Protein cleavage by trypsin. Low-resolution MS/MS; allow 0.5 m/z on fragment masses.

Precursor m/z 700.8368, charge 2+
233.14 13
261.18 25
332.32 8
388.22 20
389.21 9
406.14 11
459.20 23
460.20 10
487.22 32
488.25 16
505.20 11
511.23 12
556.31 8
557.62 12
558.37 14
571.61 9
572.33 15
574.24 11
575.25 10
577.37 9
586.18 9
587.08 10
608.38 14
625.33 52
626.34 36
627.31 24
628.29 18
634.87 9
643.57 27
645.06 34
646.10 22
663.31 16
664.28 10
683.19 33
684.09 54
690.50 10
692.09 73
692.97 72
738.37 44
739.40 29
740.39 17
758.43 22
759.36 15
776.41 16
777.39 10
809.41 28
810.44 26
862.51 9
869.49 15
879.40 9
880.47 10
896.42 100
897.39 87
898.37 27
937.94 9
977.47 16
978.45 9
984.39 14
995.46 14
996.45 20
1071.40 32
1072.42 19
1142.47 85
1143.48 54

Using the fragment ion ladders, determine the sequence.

Precursor m/z 700.8368, charge 2+, neutral mass 1399.659 Da.

y series (read from the C-terminus; start 19.018, water plus a proton):
y2 261.18: +242.16 = a gap that may be E + L/I, or K/Q + N (this step gives no order)
y4 511.23: +250.05 = a gap that may be H + L/I, or S + Y (this step gives no order)
y5 625.33: +114.10 = N
y6 738.37: +113.04 = L/I
y7 809.41: +71.04 = A
y8 896.42: +87.01 = S
y9 995.46: +99.04 = V
y10 1142.47: +147.01 = F
Taking the last y ion from MH+ leaves 258.20 = possibly E + E

Starting from a proton (1.007), the b series reads from the N-terminus:
b(n) 406.14: +405.13 = a gap, not read here
b(n) 505.20: +99.06 = V
b(n) 663.31: +158.11 = a gap that may be A + S, or G + T (this step gives no order)
b(n) 776.41: +113.10 = L/I
b(n) 977.47: +201.06 = a gap that may be N + S (this step gives no order)
Between the last b ion and the whole peptide (MH+ - H2O): 405.19 = a gap, not read here

Given the precursor mass, the b ion at 977.47 and the y ion at 511.23 break bonds that are 87.03 apart: S
Given the precursor mass, the b ion at 977.47 and the y ion at 261.18 break bonds that are 163.02 apart: Y

These steps get as far as <gap 258.20>FVSALNSY<gap 242.16>, leaving the gaps open. I and L are not distinguished.

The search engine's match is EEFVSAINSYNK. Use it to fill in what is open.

258.20 Da is EE, whose residues add up to 258.085.
242.16 Da is NK, whose residues add up to 242.138.
Total: 1399.662 Da calculated, 1399.659 Da from the precursor.

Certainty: 0.99
Interpreted peaks: y(8) at 896.42, y(10) at 1142.47, prec-H2O 2+ at 692.09, y(10) isotope at 1143.48, y(5) at 625.33, y(6) at 738.37, b(4)-H2O at 487.22, y(7) at 809.41, y(2) at 261.18, b(7)-H2O at 758.43, b(3)-H2O at 388.22, b(9) at 977.47, b(7) at 776.41, b(6) at 663.31, y(9) at 995.46, y(4) at 511.23, b(5)-H2O at 574.24, b(4) at 505.20, b(3) at 406.14, b(7) isotope at 777.39, y(8)-NH3 at 879.40